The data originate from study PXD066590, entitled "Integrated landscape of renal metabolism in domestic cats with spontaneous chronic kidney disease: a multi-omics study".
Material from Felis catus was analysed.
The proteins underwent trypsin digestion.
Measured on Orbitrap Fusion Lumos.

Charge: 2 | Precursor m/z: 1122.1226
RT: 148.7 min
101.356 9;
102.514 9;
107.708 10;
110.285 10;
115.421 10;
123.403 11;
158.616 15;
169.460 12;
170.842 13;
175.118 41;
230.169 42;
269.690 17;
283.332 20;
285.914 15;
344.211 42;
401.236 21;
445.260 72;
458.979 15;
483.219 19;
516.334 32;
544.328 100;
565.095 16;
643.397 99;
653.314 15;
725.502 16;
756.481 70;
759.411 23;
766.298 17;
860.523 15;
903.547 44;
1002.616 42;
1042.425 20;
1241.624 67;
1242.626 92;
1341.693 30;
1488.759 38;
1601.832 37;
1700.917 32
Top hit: [+229.1629]-NTVVLFVPQQEAWVVER, very high, 99%
Error: -0.3 ppm
Intensity explained: 65%
Bond coverage: 9 of 16
Protein: Band 7 domain-containing protein (STOML2, A0ABI7WVI0)
Residues whose order the peaks leave open: P8-E11, A12-E16
Fragment matches: y1 (175.118), intact tag (230.169), b1 (344.211), b2 (445.260), internal PQQE (483.219), a3 (516.334), b3 (544.328), b4 (643.397), b5 (756.481), y6 (759.411), b6 (903.547), b7 (1002.616), y10 (1241.624), y10 iso1 (1242.626)